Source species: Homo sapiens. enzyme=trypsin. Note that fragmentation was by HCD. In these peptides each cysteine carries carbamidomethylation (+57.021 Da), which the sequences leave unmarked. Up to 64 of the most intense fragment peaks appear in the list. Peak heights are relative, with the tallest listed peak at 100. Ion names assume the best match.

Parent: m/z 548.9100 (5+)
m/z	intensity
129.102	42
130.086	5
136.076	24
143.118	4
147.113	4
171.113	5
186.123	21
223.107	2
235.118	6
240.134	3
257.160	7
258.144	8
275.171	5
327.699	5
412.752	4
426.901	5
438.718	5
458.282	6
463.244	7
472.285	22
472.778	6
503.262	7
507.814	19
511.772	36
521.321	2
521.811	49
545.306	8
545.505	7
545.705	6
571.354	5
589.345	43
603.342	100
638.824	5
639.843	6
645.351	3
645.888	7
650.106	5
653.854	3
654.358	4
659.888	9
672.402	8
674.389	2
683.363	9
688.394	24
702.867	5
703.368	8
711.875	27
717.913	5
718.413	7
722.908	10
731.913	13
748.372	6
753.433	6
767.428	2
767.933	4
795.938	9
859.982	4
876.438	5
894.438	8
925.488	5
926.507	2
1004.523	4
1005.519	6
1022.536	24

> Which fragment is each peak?
y1 at 147.113, y2 at 275.171, y7 at 925.488, y7 2+ at 463.244, y8 at 1022.536, y8 2+ at 511.772, y11 2+ at 639.843, y11 3+ at 426.901, y12 2+ at 683.363, y13 2+ at 711.875, b9 2+ at 521.811, b10 2+ at 603.342, b11 2+ at 659.888, b12 2+ at 688.394, b13 2+ at 731.913, b14 2+ at 767.428, b15 2+ at 795.938, b16 2+ at 859.982, y1-H2O at 129.102, y1-NH3 at 130.086, y2-H2O at 257.160, y2-NH3 at 258.144, y8-H2O at 1004.523, y8-NH3 at 1005.519, y13-H2O 2+ at 702.867, y13-NH3 2+ at 703.368, b4-NH3 at 503.262, b13-H2O 2+ at 722.908, a2 at 223.107, prec-H2O 5+ at 545.306, prec-NH3 5+ at 545.505, int. AV-CO at 143.118, int. AV at 171.113, int. GK at 186.123, int. PH at 235.118, int. PHERVE at 748.372, imm Y at 136.076, prec-NH3 5+ M+1 at 545.705, b14 2+ M+1 at 767.933

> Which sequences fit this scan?
SYLRRPAVVYIGSAGKPHERVEQK
Reliability: 90%

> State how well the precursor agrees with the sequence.
The calculated value is m/z 548.9059, and the resulting error is +7.4 ppm.

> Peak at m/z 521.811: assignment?
The ion at m/z 521.811 is b9 2+, corresponding to the first 9 residues (SYLRRPAVV), charge 2+.